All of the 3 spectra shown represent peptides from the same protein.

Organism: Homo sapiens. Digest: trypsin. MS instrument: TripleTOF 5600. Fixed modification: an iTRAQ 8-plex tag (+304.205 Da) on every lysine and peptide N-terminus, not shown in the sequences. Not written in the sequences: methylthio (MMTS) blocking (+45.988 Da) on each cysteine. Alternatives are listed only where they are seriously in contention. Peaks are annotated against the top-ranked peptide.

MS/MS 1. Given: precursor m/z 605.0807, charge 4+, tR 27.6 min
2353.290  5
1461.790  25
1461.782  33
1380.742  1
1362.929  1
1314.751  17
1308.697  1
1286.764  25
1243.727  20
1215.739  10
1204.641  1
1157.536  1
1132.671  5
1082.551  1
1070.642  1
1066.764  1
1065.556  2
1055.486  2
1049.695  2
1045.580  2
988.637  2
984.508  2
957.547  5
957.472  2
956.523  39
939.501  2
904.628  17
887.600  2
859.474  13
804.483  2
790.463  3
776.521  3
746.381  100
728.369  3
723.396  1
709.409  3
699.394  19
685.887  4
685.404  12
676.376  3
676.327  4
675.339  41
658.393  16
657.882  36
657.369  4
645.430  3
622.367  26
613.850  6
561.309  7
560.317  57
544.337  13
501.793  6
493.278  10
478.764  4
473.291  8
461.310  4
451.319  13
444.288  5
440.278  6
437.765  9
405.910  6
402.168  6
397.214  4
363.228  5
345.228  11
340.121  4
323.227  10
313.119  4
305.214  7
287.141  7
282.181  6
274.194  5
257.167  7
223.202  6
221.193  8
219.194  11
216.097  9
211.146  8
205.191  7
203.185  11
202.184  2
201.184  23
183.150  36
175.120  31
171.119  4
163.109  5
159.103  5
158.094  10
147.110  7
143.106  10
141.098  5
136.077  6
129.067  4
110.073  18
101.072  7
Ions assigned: 175.120 = y1 +R; 274.194 = y2 +V; 345.228 = y3 +A; 473.291 = y4 +Q; 560.317 = y5 +S; 675.339 = y6 +D; 746.381 = y7 +A; 859.474 = y8 +L; 956.523 = y9 +P; 478.764 = y9++; 461.310 = b1 +R; 437.765 = b4++ +RQE; 501.793 = b5++ +Q; 1243.727 = b7 +IQ; 622.367 = b7++; 1314.751 = b8 +A; 657.882 = b8++; 1461.790 = b9 +M(+15.99); 158.094 = y1-NH3; 257.167 = y2-NH3; 728.369 = y7-H2O; 939.501 = y9-NH3; 493.278 = b5-NH3++; 613.850 = b7-NH3++; 1286.764 = a8; 183.150 = PL-CO internal; 211.146 = PL internal; 216.097 = SQ internal; 282.181 = PLA internal; 397.214 = PLAD internal; 101.072 = immonium Q; 305.214 = tag ion
Best match: RRQEQIQAM(+15.99)PLADSQAVR
Assignment confidence: secure

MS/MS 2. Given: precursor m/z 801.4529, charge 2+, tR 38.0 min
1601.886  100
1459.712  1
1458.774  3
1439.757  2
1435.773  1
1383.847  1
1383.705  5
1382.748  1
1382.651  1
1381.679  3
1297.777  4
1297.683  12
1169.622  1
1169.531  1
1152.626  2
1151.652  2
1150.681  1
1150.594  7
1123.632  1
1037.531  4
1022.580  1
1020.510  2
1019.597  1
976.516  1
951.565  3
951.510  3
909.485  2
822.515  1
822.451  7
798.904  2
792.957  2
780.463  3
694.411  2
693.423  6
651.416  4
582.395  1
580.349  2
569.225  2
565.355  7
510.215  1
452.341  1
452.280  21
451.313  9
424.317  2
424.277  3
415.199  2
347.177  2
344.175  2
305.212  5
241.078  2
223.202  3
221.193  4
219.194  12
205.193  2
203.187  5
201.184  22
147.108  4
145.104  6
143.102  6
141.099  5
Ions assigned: 451.313 = y1 +K; 580.349 = y2 +E; 909.485 = y5 +EEA; 1037.531 = y6 +Q; 452.280 = b1 +F; 565.355 = b2 +L; 693.423 = b3 +Q; 822.451 = b4 +E; 951.510 = b5 +E; 1020.510 = y6-NH3; 424.277 = a1; 1601.886 = precursor; 305.212 = tag ion
Best match: FLQEEAEK
Assignment confidence: secure

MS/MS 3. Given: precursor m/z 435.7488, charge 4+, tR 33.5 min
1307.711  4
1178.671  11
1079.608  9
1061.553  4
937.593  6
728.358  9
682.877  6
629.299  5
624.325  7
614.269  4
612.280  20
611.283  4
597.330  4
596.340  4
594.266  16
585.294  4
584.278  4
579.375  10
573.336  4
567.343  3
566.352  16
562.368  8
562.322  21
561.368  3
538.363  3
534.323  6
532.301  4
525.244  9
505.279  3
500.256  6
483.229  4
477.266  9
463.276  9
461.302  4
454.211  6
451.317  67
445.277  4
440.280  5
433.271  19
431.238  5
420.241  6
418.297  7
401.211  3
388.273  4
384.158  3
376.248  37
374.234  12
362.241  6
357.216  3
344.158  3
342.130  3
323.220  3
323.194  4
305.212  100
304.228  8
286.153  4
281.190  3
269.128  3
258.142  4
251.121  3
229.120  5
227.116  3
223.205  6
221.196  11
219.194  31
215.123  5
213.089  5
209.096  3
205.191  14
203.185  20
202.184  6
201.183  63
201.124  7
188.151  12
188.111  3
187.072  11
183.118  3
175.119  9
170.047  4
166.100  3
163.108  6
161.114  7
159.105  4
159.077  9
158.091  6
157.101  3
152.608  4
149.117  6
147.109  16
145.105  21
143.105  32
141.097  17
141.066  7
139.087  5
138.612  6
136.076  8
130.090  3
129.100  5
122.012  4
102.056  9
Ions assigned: 451.317 = y1 +K; 566.352 = y2 +D; 1079.608 = y6; 1178.671 = y7 +V; 1307.711 = y8 +E; 682.877 = y9++ +G; 376.248 = b1 +A; 433.271 = b2 +G; 562.322 = b3 +E; 1061.553 = b7; 534.323 = a3; 431.238 = precursor-H2O++++; 102.056 = immonium E; 305.212 = tag ion
Best match: AGEVERDLDK
Assignment confidence: secure

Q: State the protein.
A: Plectin (PLEC, Q15149).